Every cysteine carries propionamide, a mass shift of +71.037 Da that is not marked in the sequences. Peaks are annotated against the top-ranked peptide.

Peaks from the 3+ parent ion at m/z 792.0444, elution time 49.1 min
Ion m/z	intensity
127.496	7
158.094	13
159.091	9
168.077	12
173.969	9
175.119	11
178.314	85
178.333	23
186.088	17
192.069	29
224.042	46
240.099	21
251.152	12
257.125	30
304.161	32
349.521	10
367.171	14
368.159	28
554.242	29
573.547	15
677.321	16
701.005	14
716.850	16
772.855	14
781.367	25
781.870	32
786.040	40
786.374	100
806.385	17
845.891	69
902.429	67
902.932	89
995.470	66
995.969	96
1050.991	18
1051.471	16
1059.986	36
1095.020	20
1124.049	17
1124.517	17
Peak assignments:
786.374 → p-NH3+++
995.969 → y(15)++ M+1
902.932 → y(14)++ M+1
845.891 → y(13)++
902.429 → y(14)++
995.470 → y(15)++
786.040 → p-H2O+++
781.870 → y(12)++ M+1
304.161 → y(2)
257.125 → b(3)
554.242 → b(5)-NH3
368.159 → b(4)-NH3
781.367 → y(12)++
240.099 → b(3)-NH3
1095.020 → y(17)++
1050.991 → y(16)-NH3++
186.088 → b(2)
716.850 → y(11)++
677.321 → y(5)
367.171 → b(4)-H2O
772.855 → y(12)-NH3++
158.094 → a(2)
168.077 → b(2)-H2O
175.119 → y(1)
159.091 → imm. W
Candidates, best first:
#1 QGAQWLEENREQVEMIEER, probability 0.99
Mods: none | Precursor error: +4.0 ppm | Backbone bonds with an ion: 10 of 18 | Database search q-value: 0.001 | Neutral mass: 2373.111 Da

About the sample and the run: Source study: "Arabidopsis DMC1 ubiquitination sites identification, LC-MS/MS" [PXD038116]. Sample conditions: organism: Arabidopsis thaliana; material: recombinant DMC1 protein purified from Escherichia coli; treatment: in vitro ubiquitination assay. Digestion of the proteins employed trypsin. Data acquired on Orbitrap Fusion Lumos.